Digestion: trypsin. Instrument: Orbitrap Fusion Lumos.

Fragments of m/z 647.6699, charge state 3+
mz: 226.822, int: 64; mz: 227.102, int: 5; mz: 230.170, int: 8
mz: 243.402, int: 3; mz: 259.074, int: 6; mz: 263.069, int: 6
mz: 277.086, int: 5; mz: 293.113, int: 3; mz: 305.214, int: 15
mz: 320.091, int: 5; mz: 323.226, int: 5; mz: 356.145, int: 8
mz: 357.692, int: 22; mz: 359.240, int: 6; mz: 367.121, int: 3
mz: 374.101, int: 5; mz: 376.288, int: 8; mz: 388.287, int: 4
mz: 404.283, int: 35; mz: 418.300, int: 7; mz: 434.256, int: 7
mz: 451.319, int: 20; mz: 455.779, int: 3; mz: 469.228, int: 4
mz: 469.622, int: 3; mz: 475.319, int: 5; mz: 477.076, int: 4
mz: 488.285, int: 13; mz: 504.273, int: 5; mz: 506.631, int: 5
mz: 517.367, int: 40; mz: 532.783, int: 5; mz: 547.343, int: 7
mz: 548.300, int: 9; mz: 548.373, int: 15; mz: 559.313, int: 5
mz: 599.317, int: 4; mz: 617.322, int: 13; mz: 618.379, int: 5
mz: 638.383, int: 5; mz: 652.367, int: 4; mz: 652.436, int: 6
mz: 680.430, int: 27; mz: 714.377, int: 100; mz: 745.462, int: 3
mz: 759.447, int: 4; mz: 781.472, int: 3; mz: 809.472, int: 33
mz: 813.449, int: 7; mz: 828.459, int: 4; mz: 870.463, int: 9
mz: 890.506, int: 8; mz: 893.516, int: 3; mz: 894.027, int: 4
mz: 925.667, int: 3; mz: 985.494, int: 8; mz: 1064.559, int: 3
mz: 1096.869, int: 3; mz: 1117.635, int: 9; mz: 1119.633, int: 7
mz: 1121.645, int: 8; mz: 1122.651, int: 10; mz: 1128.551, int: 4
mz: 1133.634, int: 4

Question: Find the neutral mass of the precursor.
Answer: With 1.00728 as the proton mass, (m/z − 1.00728) × 3 = 1939.988 Da.

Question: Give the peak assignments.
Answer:
359.240  y(3)+ +LAR
488.285  y(4)+ +E
617.322  y(5)+ +E
714.377  y(6)+ +P
357.692  y(6)++
813.449  y(7)+ +V
870.463  y(8)+ +G
985.494  y(9)+ +D
404.283  b(1)+ +[TMTpro]-V
517.367  b(2)+ +L
680.430  b(3)+ +Y
809.472  b(4)+ +E
1128.551  b(7)+ +M[Oxidation]DG
599.317  y(5)-H2O+
1064.559  b(7)-CH4SO+
376.288  a(1)+
652.436  a(3)+
781.472  a(4)+
227.102  int. PE
259.074  int. EM[Oxidation]-H2O
263.069  int. M[Oxidation]D
277.086  int. EM[Oxidation]
293.113  int. YE
320.091  int. M[Oxidation]DG
356.145  int. PEE
469.228  int. PEEL
305.214  intact tag

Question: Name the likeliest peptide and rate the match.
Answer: {"[TMTpro]-VLYEM[Oxidation]DGVPEELAR": 0.99}